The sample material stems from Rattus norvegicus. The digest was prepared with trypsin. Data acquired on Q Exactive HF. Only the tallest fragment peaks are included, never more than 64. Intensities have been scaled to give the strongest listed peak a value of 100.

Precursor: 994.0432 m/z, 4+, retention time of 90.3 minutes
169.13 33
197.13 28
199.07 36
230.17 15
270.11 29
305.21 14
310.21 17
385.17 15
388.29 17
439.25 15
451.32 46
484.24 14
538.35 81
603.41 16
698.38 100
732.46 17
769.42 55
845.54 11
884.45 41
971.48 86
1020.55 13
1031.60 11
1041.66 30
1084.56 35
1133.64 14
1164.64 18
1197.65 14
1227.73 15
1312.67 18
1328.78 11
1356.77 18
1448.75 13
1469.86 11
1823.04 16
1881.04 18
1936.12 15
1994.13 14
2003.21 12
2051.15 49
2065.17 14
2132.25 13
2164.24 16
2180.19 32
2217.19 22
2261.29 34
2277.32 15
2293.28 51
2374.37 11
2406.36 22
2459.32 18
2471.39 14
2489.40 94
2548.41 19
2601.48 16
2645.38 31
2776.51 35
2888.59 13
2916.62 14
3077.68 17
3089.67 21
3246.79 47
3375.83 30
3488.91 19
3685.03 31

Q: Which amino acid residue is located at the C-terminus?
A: K, that is, lysine.

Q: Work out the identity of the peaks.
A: {"y1 +K(tmtpro)": 451.32, "y2 +S": 538.35, "y3 +C(cam)": 698.38, "y4 +A": 769.42, "y5 +D": 884.45, "y6 +S": 971.48, "y7 +L": 1084.56, "y8 +I": 1197.65, "y9 +D": 1312.67, "y14": 2217.19, "y16 +EI": 2459.32, "y18 +GE": 2645.38, "y19 +K(tmtpro)": 3077.68, "b4": 385.17, "b5 +V": 484.24, "b10": 1328.78, "b18": 2548.41, "b20 +ID": 2776.51, "b2-H2O": 199.07, "b3-H2O": 270.11, "internal PV-CO": 169.13, "internal PV": 197.13, "internal PVL": 310.21, "internal PVLE": 439.25, "internal GLK(tmtpro)": 603.41, "internal EGLK(tmtpro)": 732.46, "whole tag": 305.21}

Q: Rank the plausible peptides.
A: {"DTAPVLEGLK(tmtpro)GEEITK(tmtpro)EEIDILSDAC(cam)SK(tmtpro)": 0.99}

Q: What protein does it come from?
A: Mitochondrial proton/calcium exchanger protein (Letm1, Q5XIN6), residues 526 to 553.

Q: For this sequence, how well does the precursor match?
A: Referenced to the computed m/z of 994.0431, the error is +0.1 ppm.